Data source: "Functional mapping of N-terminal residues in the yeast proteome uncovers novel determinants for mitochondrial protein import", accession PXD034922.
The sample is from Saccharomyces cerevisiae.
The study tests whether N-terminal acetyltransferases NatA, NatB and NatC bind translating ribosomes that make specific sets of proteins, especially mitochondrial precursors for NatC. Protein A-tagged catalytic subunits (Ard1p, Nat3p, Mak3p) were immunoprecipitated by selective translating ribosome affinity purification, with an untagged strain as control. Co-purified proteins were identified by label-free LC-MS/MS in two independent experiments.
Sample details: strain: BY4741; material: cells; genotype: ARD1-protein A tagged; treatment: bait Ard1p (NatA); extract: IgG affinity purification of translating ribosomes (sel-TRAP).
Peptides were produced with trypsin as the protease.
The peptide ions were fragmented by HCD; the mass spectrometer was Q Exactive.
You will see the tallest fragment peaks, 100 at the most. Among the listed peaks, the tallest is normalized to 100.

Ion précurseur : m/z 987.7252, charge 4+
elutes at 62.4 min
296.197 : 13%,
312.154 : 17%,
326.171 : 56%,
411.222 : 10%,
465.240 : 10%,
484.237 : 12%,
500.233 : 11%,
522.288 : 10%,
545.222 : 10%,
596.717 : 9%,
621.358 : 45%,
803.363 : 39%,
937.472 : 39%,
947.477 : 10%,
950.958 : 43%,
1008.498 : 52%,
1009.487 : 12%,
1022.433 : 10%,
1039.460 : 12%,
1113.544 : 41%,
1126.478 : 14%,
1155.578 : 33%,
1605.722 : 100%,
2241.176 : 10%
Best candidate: ANSSQGSLMYSPSVEALPIDPVVPQVHETGYNDFGNK
Confidence: 0.60
Runners-up: none
Precursor neutral mass: 3946.872 Da
Peak identities: 296.197 int. PVV, 312.154 int. DPV, 326.171 int. PID, 411.222 int. EALP, 465.240 y4, 484.237 int. PSVEA, 522.288 int. PIDPV, 545.222 b6, 621.358 int. PIDPVV, 803.363 y14^2, 950.958 y17^2, 1022.433 b10-NH3, 1039.460 b10, 1113.544 y20^2, 1126.478 b11, 1605.722 y14